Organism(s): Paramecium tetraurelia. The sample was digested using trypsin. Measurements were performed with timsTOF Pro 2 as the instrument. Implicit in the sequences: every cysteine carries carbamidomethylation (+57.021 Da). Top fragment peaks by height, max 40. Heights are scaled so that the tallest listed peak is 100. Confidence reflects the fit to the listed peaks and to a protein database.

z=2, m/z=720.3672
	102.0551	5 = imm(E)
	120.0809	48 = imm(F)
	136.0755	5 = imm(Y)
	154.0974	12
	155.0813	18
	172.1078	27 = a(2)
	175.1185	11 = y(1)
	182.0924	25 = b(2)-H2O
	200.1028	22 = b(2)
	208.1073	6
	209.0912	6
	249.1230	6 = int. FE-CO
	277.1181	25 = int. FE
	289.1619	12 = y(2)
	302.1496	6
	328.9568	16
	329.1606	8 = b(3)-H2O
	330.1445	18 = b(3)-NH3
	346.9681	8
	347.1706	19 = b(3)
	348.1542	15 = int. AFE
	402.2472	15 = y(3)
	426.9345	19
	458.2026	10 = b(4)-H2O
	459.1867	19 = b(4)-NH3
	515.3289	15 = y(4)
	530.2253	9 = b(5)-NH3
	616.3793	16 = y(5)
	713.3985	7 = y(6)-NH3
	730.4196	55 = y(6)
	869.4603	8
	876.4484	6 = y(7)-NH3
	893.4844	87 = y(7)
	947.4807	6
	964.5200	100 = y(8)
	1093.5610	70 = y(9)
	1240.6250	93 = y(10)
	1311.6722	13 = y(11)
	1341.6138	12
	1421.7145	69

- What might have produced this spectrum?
  QAFEAYNTLLNR (confident)